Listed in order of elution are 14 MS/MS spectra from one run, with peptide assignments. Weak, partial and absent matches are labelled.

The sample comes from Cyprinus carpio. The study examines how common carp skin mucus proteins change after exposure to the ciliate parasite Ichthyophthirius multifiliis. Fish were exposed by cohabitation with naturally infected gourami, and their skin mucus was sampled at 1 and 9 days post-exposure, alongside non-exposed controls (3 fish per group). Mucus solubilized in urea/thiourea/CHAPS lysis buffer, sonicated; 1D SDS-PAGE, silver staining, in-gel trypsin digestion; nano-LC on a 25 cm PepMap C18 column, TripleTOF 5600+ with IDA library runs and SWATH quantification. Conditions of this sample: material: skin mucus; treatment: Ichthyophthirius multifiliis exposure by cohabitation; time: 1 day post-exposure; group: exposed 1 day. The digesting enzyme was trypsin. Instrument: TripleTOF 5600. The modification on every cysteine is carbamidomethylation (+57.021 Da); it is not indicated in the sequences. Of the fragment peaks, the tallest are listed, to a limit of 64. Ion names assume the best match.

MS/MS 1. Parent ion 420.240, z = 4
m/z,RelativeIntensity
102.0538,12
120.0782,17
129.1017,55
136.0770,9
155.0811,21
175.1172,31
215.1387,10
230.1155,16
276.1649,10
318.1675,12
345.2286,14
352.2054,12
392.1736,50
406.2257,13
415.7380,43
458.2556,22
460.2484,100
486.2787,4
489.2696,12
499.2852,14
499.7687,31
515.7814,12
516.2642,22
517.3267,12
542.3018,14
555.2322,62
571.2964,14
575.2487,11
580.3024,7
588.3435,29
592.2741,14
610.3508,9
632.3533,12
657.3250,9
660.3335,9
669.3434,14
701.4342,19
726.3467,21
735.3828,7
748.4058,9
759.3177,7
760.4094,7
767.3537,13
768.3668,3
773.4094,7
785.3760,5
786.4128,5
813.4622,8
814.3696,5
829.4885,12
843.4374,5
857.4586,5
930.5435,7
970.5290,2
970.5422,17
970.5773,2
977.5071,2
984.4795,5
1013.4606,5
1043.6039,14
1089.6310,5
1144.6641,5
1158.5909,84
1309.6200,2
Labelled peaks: 175.1172 y1+, 345.2286 y3+, 460.2484 y4+, 588.3435 y5+, 701.4342 y6+, 829.4885 y7+, 930.5435 y8+, 1043.6039 y9+, 1144.6641 y10+, 155.0811 b2+, 318.1675 b6++, 748.4058 b7+, 977.5071 b9+, 489.2696 b9++, 632.3533 y11-H2O++, 516.2642 b5-H2O+, 415.7380 p-H2O++++
Candidates: {"GPNKHTLTQIKDAVR": "very high"}
Elemental formula: C72H124N24O22 | Monoisotopic mass: 1676.9322 Da | Backbone bonds with an ion: 10 of 14

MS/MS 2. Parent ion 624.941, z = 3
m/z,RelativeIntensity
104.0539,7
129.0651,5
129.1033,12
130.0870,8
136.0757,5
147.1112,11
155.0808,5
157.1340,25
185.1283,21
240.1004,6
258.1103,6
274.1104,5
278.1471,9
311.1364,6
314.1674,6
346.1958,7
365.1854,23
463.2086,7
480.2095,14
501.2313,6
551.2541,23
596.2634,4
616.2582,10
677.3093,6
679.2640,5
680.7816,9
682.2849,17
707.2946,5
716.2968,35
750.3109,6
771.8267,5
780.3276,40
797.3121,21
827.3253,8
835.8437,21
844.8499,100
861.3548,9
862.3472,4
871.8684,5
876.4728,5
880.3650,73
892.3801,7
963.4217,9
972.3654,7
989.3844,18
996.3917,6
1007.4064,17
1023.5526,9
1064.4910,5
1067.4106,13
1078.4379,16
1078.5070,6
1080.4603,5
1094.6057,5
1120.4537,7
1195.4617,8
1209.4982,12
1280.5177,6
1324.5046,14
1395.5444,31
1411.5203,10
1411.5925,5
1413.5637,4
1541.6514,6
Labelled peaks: 147.1112 y1+, 365.1854 y3+, 480.2095 y4+, 551.2541 y5+, 682.2849 y6+, 797.3121 y7+, 616.2582 y10++, 680.7816 y11++, 716.2968 y12++, 780.3276 y13++, 844.8499 y14++, 880.3650 y15++, 185.1283 b2+, 314.1674 b3+, 596.2634 b10++, 129.1033 y1-H2O+, 130.0870 y1-NH3+, 1413.5637 y12-H2O+, 707.2946 y12-H2O++, 1541.6514 y13-H2O+, 771.8267 y13-NH3++, 835.8437 y14-H2O++, 871.8684 y15-NH3++, 157.1340 a2+, 258.1103 EQ internal, 104.0539 Imm-M, 136.0757 Imm-Y
Candidates: {"LAEQAERYDDMADSMK": "very high"}
Elemental formula: C76H121N21O30S2 | Monoisotopic mass: 1871.8030 Da | Backbone bonds with an ion: 12 of 15

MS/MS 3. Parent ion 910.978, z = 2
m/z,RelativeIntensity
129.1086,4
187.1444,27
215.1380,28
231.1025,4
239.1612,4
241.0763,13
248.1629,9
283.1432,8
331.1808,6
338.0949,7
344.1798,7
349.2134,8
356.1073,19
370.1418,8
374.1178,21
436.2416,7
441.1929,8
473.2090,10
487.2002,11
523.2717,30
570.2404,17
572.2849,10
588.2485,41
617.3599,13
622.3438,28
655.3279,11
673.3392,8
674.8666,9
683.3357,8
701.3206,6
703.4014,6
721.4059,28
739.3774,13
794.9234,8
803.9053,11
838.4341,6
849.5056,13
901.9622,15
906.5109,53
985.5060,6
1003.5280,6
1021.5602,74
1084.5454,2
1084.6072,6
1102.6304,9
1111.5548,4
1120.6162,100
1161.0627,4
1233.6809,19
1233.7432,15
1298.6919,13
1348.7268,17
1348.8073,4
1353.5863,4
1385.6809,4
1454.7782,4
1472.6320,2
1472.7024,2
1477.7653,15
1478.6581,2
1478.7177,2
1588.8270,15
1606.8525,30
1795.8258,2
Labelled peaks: 248.1629 y2+, 349.2134 y3+, 436.2416 y4+, 523.2717 y5+, 622.3438 y6+, 721.4059 y7+, 849.5056 y8+, 906.5109 y9+, 1021.5602 y10+, 1120.6162 y11+, 1233.6809 y12+, 617.3599 y12++, 1348.7268 y13+, 674.8666 y13++, 1477.7653 y14+, 739.3774 y14++, 803.9053 y15++, 215.1380 b2+, 344.1798 b3+, 588.2485 b5+, 1298.6919 b12+, 703.4014 y7-H2O+, 1003.5280 y10-H2O+, 1102.6304 y11-H2O+, 1588.8270 y15-H2O+, 570.2404 b5-H2O+, 683.3357 b6-H2O+, 187.1444 a2+, 901.9622 p-H2O++, 356.1073 EED-H2O internal, 374.1178 EED internal, 487.2002 IEED internal
Candidates: {"TIEEDIVDGKVVSSTTK": "very high"}
Elemental formula: C77H133N19O31 | Monoisotopic mass: 1819.9415 Da | Backbone bonds with an ion: 14 of 16

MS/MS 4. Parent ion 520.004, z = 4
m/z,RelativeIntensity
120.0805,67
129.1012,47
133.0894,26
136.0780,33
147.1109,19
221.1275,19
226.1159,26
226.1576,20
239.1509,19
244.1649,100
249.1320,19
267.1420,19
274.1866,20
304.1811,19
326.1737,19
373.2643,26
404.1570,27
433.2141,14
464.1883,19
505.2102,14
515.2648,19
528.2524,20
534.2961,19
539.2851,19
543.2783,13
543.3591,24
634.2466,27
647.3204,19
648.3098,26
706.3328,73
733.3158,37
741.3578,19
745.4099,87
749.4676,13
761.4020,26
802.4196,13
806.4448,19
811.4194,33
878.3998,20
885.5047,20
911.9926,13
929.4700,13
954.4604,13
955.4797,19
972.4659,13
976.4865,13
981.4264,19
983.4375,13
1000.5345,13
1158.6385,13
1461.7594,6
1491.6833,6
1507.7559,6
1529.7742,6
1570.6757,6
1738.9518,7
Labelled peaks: 147.1109 y1+, 244.1649 y2+, 647.3204 y5+, 976.4865 y8+, 543.2783 b5+, 706.3328 b6+, 954.4604 b8+, 129.1012 y1-H2O+, 226.1576 y2-H2O+, 120.0805 Imm-F, 136.0780 Imm-Y
Candidates: {"KIGDEYFTFVTECKDPK": "high"}
Elemental formula: C94H141N21O30S | Monoisotopic mass: 2075.9874 Da | Backbone bonds with an ion: 7 of 16

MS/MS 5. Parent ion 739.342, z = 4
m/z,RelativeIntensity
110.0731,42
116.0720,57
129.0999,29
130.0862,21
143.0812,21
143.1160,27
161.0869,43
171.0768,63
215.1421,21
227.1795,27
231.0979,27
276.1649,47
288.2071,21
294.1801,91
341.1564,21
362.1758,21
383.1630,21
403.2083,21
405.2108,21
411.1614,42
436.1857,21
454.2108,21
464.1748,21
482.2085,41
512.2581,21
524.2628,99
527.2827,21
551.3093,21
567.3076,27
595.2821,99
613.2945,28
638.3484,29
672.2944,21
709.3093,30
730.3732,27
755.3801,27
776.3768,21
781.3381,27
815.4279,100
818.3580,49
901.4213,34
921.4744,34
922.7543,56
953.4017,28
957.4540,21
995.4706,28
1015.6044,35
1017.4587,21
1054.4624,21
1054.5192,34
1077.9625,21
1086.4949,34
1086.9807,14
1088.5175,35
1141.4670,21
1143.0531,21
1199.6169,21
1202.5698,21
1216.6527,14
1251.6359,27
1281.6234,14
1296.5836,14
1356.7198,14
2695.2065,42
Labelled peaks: 294.1801 y2+, 524.2628 y4+, 921.4744 y7+, 1281.6234 y10+, 776.3768 y12++, 1086.4949 y18++, 1143.0531 y19++, 2695.2065 y23+, 922.7543 y24+++, 1141.4670 b12+, 129.0999 y1-H2O+, 130.0862 y1-NH3+, 405.2108 y3-H2O+, 1077.9625 y18-NH3++, 1202.5698 y20-H2O++, 171.0768 b2-H2O+, 403.2083 RM(ox)V internal, 411.1614 GDTH internal, 512.2581 NHFI internal, 110.0731 Imm-H
Candidates: {"STAGDTHLGGEDFDNRM(ox)VNHFITEFK": "high"}
Elemental formula: C127H188N36O44S | Monoisotopic mass: 2953.3301 Da | Backbone bonds with an ion: 10 of 25

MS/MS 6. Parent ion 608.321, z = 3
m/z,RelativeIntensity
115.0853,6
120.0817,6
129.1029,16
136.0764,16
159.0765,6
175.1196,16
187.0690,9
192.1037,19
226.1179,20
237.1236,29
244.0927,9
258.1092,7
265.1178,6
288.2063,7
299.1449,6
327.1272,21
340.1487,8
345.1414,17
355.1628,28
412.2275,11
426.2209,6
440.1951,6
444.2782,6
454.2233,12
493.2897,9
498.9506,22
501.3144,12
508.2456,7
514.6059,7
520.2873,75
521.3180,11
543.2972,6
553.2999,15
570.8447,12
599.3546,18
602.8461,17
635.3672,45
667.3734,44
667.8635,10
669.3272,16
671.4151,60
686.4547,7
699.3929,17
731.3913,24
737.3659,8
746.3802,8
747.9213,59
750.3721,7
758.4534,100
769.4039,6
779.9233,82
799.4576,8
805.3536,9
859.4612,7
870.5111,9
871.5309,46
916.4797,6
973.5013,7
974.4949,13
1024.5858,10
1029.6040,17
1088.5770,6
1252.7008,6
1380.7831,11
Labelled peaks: 175.1196 y1+, 444.2782 y8++, 553.2999 y10++, 602.8461 y11++, 667.3734 y12++, 731.3913 y13++, 779.9233 y14++, 520.2873 y14+++, 265.1178 b2+, 599.3546 y5-NH3+, 870.5111 y8-NH3+, 1088.5770 y10-NH3+, 570.8447 y11-CH4SO++, 635.3672 y12-CH4SO++, 699.3929 y13-CH4SO++, 747.9213 y14-CH4SO++, 237.1236 a2+, 355.1628 PQE internal, 136.0764 Imm-Y
Candidates: {"YTPQEVAM(ox)ATVTALRR": "high"}
Elemental formula: C78H131N23O25S | Monoisotopic mass: 1821.9407 Da | Backbone bonds with an ion: 7 of 15

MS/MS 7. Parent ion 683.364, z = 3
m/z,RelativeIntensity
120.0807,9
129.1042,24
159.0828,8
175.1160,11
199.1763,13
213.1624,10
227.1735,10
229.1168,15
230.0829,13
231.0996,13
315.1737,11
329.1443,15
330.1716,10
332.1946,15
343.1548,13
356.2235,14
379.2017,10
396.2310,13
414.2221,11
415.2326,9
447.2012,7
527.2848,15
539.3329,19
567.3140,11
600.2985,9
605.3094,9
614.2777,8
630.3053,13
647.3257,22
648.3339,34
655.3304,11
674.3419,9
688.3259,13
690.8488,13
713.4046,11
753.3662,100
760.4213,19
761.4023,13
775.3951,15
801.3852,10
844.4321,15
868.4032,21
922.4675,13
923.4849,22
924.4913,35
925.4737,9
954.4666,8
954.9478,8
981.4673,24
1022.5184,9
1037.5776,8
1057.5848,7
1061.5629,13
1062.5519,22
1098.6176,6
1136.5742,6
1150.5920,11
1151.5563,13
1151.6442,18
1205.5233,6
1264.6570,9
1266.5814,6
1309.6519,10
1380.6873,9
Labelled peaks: 175.1160 y1+, 753.3662 y6+, 868.4032 y7+, 981.4673 y8+, 1309.6519 y12+, 655.3304 y12++, 1380.6873 y13+, 690.8488 y13++, 227.1735 b2+, 356.2235 b3+, 329.1443 EAQ internal
Candidates: {"LLEAQIATGGIIDPEQSHR": "high"}
Elemental formula: C88H146N26O30 | Monoisotopic mass: 2047.0698 Da | Backbone bonds with an ion: 8 of 18

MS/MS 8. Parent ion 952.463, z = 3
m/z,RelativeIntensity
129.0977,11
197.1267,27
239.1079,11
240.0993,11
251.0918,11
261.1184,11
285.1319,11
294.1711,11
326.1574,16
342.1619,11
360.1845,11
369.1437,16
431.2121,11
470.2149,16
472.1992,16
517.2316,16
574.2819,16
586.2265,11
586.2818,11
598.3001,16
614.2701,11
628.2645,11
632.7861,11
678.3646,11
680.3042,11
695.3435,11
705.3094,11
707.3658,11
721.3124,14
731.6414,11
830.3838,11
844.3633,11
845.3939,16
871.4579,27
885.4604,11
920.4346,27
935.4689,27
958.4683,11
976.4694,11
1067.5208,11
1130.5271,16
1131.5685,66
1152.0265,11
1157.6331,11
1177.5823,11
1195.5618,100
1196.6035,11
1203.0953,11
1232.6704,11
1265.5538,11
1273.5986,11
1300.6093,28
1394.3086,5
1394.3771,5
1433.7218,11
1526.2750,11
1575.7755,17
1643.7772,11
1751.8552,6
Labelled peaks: 574.2819 y6+, 721.3124 y7+, 935.4689 y9+, 1195.5618 y11+, 1751.8552 y16+, 976.4694 b9+, 1433.7218 b13+, 1131.5685 y11-CH4SO+, 342.1619 b3-H2O+, 845.3939 b8-H2O+, 958.4683 b9-H2O+, 1643.7772 b15-NH3+
Candidates: {"AKCELSSSLQTDINLPYLTM(ox)DASGPK": "high"}
Elemental formula: C121H199N31O44S2 | Monoisotopic mass: 2854.3729 Da | Backbone bonds with an ion: 7 of 25

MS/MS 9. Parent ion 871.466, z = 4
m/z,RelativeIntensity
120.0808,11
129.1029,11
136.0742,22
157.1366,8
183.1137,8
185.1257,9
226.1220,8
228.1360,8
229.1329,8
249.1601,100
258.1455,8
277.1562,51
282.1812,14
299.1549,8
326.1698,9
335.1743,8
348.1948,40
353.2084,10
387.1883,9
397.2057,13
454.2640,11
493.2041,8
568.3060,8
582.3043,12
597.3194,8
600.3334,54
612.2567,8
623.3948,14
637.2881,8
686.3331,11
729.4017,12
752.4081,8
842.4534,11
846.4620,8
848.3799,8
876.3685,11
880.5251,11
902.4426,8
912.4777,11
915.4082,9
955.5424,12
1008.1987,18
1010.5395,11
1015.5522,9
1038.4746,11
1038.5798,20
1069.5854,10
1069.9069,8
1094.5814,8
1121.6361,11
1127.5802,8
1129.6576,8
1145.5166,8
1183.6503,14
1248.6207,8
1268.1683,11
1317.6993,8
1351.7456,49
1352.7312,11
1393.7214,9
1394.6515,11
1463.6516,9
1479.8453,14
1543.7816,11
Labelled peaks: 600.3334 y5+, 842.4534 y7+, 955.5424 y8+, 1183.6503 y10+, 1351.7456 y12+, 1479.8453 y13+, 1038.5798 y18++, 1268.1683 y22++, 1317.6993 y23++, 912.4777 y24+++, 1008.1987 y27+++, 1069.5854 y29+++, 277.1562 b2+, 348.1948 b3+, 129.1029 y1-H2O+, 258.1455 y2-NH3+, 387.1883 y3-NH3+, 249.1601 a2+, 282.1812 PAL internal, 326.1698 EPV internal, 397.2057 PALD internal, 597.3194 PEKEI internal, 136.0742 Imm-Y
Candidates: {"YIAIVSTTVETNDPEKEIKPALDLLEPVEQK": "high"}
Elemental formula: C156H256N36O53 | Monoisotopic mass: 3481.8443 Da | Backbone bonds with an ion: 13 of 30

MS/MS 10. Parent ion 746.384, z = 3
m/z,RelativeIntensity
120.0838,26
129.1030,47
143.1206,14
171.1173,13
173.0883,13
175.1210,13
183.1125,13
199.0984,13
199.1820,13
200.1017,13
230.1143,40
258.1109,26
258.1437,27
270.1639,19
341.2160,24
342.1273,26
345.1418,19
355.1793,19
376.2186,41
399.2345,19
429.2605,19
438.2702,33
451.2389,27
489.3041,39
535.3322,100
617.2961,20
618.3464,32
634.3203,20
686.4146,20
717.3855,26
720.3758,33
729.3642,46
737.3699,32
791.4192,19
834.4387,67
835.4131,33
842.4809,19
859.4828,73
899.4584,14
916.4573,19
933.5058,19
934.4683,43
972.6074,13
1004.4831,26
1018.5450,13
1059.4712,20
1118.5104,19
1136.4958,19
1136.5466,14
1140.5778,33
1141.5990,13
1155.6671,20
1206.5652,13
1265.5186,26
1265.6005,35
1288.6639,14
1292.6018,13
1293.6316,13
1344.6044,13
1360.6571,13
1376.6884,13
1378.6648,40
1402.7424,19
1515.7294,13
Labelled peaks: 376.2186 y3+, 489.3041 y4+, 618.3464 y5+, 859.4828 y7+, 1402.7424 y12+, 720.3758 b6+, 835.4131 b7+, 934.4683 b8+, 1136.5466 b10+, 1378.6648 b12+, 129.1030 y1-H2O+, 258.1437 y2-NH3+, 729.3642 y6-NH3+, 183.1125 b2-NH3+, 916.4573 b8-H2O+, 1004.4831 b9-NH3+, 1118.5104 b10-H2O+, 1360.6571 b12-H2O+, 737.3699 b13-H2O++, 342.1273 PED internal
Candidates: {"AKFFPEDVSDELIQEITQK": "high"}
Elemental formula: C101H157N23O34 | Monoisotopic mass: 2236.1263 Da | Backbone bonds with an ion: 8 of 18

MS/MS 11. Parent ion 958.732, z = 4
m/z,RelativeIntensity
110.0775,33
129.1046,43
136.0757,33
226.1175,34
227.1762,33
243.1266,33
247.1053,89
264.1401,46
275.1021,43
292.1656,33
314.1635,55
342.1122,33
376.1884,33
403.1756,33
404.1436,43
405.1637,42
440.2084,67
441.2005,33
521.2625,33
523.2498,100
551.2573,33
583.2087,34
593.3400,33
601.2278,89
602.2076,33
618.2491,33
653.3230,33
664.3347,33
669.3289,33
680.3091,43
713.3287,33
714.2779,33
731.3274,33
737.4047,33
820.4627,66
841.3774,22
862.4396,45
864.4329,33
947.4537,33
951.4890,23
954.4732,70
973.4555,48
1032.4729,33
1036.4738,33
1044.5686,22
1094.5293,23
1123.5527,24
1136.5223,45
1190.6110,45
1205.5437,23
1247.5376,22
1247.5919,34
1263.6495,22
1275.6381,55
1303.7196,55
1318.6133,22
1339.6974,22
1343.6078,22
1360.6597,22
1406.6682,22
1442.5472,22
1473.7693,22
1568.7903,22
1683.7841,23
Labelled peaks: 376.1884 y3+, 523.2498 y4+, 820.4627 y7+, 1303.7196 y11+, 1275.6381 y22++, 1339.6974 y23++, 862.4396 b7+, 275.1021 b2-NH3+, 404.1436 b3-NH3+, 618.2491 b5-H2O+, 731.3274 b6-H2O+, 973.4555 b8-H2O+, 1136.5223 b9-H2O+, 1123.5527 b19-H2O++, 954.4732 p-NH3++++, 136.0757 Imm-Y
Candidates: {"QYEQSIIEYKPNIDQLEGDHQLIQEALIFDNK": "low"}

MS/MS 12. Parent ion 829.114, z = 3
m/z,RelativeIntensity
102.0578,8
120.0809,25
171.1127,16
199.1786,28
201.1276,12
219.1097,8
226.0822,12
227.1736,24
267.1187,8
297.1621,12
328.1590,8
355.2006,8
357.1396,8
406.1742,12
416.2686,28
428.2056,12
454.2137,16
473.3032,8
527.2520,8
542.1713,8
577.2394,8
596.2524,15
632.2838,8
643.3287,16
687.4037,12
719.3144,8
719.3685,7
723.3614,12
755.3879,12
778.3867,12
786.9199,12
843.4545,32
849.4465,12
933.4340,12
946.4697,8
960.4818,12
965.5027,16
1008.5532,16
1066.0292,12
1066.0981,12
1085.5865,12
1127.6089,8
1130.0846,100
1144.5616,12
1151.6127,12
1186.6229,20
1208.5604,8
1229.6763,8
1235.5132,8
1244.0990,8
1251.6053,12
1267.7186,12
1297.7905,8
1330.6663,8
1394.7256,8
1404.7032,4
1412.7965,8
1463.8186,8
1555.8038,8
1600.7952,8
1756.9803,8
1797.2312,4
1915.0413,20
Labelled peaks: 416.2686 y4+, 786.9199 y15++, 843.4545 y16++, 1756.9803 y17+, 1915.0413 y19+, 1008.5532 y20++, 1130.0846 y23++, 1186.6229 y24++, 227.1736 b2+, 849.4465 b17++, 1555.8038 y15-NH3+, 199.1786 a2+
Candidates: {"ILGADTSAALEETGRVLSIGDGIAR": "high"}
Elemental formula: C105H181N31O38 | Monoisotopic mass: 2484.3184 Da | Backbone bonds with an ion: 9 of 24

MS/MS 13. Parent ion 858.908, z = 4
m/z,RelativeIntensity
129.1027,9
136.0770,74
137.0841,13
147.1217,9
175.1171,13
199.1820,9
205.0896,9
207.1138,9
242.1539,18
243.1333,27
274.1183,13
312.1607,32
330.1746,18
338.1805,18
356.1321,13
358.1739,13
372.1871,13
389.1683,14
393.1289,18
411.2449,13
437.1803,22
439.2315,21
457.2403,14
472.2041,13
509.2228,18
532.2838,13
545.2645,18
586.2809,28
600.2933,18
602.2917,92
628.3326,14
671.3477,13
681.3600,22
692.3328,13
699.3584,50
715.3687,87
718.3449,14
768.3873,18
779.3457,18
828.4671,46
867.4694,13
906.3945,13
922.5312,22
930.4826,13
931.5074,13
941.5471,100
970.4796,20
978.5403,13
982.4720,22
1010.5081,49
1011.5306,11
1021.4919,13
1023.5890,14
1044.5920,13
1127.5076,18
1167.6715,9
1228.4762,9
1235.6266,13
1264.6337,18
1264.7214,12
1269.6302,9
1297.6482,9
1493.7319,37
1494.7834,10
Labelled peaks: 175.1171 y1+, 338.1805 y2+, 439.2315 y3+, 602.2917 y4+, 715.3687 y5+, 828.4671 y6+, 941.5471 y7+, 1264.6337 y9+, 1493.7319 y12+, 243.1333 b2+, 472.2041 b5+, 600.2933 b6+, 699.3584 b7+, 1010.5081 b10+, 681.3600 b7-H2O+, 358.1739 GGDK internal, 437.1803 CYL internal, 136.0770 Imm-Y
Candidates: {"LEGGDKVPVDPSSYGQFYGGDCYLILYTYR": "high"}
Elemental formula: C157H226N36O49S | Monoisotopic mass: 3431.6020 Da | Backbone bonds with an ion: 14 of 29

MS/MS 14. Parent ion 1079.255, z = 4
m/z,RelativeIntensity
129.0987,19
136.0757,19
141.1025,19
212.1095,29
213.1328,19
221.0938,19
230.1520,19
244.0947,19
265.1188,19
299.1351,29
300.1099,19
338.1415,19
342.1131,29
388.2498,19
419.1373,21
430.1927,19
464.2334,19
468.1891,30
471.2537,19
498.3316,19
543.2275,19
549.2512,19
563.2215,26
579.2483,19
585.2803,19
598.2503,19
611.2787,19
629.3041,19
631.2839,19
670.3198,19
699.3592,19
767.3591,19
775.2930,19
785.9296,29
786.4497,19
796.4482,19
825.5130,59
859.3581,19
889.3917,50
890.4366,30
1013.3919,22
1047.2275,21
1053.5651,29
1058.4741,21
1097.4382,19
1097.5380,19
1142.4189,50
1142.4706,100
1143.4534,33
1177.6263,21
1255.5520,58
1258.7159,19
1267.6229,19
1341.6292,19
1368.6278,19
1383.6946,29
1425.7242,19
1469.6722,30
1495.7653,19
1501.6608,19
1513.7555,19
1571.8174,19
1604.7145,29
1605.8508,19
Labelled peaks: 388.2498 y3+, 785.9296 y13++, 1341.6292 y23++, 221.0938 b2+, 1142.4706 b9+, 1255.5520 b10+, 1368.6278 b11+, 1469.6722 b12+, 563.2215 b9-NH3++, 136.0757 Imm-Y
Candidates: {"GYFDREMNEILTYEGDDTKGFFDPNTHENLTYLQLK": "low"}